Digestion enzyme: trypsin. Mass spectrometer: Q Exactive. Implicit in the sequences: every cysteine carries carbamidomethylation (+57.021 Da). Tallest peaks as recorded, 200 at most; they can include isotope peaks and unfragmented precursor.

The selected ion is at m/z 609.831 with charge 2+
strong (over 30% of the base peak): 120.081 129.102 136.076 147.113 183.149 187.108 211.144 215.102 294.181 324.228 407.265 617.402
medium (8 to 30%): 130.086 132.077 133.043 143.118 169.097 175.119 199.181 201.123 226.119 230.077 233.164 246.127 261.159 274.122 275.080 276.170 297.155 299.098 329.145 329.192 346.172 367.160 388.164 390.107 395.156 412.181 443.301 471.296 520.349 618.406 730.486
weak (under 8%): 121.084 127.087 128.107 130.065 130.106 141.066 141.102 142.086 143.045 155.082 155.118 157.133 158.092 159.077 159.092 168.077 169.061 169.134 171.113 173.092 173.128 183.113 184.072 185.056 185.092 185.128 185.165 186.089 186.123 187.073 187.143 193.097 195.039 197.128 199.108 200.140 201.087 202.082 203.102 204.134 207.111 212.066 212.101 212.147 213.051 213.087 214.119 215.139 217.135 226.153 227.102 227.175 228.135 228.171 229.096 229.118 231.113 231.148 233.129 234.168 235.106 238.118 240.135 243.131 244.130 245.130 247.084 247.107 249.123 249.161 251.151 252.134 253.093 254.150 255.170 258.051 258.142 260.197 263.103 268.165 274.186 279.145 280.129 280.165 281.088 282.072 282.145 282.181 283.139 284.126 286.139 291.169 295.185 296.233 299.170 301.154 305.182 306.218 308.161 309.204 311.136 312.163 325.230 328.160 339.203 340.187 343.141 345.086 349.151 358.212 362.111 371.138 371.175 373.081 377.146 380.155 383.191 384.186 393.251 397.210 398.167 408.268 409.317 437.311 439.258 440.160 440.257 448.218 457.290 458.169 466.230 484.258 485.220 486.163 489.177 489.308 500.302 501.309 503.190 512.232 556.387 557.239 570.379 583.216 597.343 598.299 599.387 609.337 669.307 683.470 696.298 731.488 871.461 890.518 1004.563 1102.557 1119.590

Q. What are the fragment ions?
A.
m/z 120.081: imm F
m/z 121.084: imm F M+1
m/z 129.102: y1-H2O
m/z 130.086: y1-NH3
m/z 130.106: y1-H2O M+1
m/z 133.043: imm C(cam)
m/z 147.113: y1
m/z 187.108: a2
m/z 215.102: b2
m/z 276.170: y2-H2O
m/z 294.181: y2
m/z 295.185: y2 M+1
m/z 301.154: a3
m/z 309.204: y5++
m/z 311.136: b3-H2O
m/z 324.228: int LPL
m/z 325.230: int LPL M+1
m/z 329.145: b3
m/z 371.175: int CLP
m/z 388.164: int NCL
m/z 390.107: int DNC
m/z 407.265: y3
m/z 408.268: y3 M+1
m/z 437.311: int LPLI
m/z 471.296: int PLIF
m/z 484.258: int CLPL
m/z 485.220: int NCLP
m/z 489.177: b4
m/z 503.190: int DNCL
m/z 520.349: y4
m/z 617.402: y5
m/z 618.406: y5 M+1
m/z 730.486: y6
m/z 731.488: y6 M+1
m/z 890.518: y7
m/z 1004.563: y8
m/z 1102.557: y9-NH3
m/z 1119.590: y9

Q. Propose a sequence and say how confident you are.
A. {"VDNCLPLIFK": "99%"}

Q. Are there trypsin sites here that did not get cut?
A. Zero missed sites.

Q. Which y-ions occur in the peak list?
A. y1, y2, y3, y4, y5, y6, y7, y8 and y9.